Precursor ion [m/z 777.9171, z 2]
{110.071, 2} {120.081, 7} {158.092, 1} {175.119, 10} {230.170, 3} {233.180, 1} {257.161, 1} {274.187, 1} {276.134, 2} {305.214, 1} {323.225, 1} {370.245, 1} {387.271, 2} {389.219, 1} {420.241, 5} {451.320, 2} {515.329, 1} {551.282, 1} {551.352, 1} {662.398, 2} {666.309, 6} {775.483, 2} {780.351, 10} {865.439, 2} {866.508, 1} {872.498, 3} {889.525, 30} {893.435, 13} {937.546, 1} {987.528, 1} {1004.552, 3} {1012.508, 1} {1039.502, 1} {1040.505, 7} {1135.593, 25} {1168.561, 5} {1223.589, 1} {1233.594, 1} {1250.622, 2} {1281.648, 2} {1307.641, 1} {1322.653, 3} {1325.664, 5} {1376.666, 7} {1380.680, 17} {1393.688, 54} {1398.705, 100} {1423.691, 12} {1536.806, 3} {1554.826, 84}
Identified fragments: 1554.826 precursor, 889.525 y7, 1135.593 y9, 893.435 b5, 175.119 y1, 780.351 b4, 120.081 immonium F, 1040.505 b6, 666.309 b3, 1168.561 b7, 420.241 b1, 1004.552 y8, 872.498 y7-NH3, 775.483 y6, 662.398 y5, 865.439 a5, 1281.648 b8, 387.271 y3, 257.161 y2-NH3, 515.329 y4, 305.214 whole tag, 158.092 y1-NH3, 987.528 y8-NH3, 1012.508 a6, 274.187 y2, 389.219 int. LFQ, 551.282 b2, 370.245 y3-NH3
Candidate: (+304.21)-DMDNLFQLVR [99%]
Elemental formula: C62[13C]7H112N16[15N]2O20S
Calculated monoisotopic mass: 1553.8197 Da
Matched intensity: 51%
Bonds covered: 9 of 9
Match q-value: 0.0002
Stretches of unproven order: none

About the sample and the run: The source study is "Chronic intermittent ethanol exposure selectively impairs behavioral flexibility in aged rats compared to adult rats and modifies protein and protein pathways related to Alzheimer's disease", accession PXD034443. The sample was sourced from Rattus norvegicus. Experimental condition: material: hippocampus; time: young adult (8 weeks old at start); tmt mix: ethanol gavage and water gavage rats; fraction: 7. The digestion used trypsin. The mass spectrometer was Q Exactive HF.